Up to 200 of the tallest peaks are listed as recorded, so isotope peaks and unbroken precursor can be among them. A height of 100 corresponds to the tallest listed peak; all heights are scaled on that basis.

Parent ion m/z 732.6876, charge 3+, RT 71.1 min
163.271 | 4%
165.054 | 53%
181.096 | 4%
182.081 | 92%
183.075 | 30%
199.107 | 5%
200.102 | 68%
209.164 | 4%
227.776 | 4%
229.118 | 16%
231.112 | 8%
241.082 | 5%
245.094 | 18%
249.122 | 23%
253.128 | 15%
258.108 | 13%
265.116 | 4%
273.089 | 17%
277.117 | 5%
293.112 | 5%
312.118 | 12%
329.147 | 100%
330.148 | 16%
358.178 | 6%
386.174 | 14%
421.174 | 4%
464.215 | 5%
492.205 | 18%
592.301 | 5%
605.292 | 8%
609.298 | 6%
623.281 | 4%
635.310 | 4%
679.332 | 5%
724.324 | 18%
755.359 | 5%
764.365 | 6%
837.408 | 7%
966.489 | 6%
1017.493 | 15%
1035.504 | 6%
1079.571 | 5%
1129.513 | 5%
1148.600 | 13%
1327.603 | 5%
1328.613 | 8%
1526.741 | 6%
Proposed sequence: AQEYIDAALDHTPTLVEFY 90%
Error: -0.6 ppm; Matched intensity: 62%; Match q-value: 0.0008; Source protein: N-terminal acetyltransferase A complex subunit NAT1 (NAT1, P12945); Residues: 403-421; Species: Saccharomyces cerevisiae; Measured neutral mass: 2195.041 Da; Termini: one end was not made by the enzyme; Residues whose order the peaks leave open: A1-Q2, D6-T12, P13-F18
Identified fragments:
182.081,y1
200.102,b2
329.147,b3
492.205,b4
605.292,b5
1328.613,b12
183.075,b2-NH3
312.118,b3-NH3
755.359,b14-NH3++
464.215,a4
181.096,internal-TP-H2O
199.107,internal-TP
229.118,internal-ID
249.122,internal-EF-CO
258.108,internal-QE
265.116,internal-EY-CO
277.117,internal-EF
293.112,internal-EY
421.174,internal-QEY
330.148,b3 iso1

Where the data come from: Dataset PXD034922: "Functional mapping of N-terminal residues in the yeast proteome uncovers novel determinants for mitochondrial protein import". The sample is from Saccharomyces cerevisiae. Conditions of this sample: strain: BY4741; material: cells; genotype: ARD1-protein A tagged; treatment: bait Ard1p (NatA); extract: IgG affinity purification of translating ribosomes (sel-TRAP). The protease here was trypsin. The measurements used Q Exactive as the mass spectrometer and HCD for fragmentation.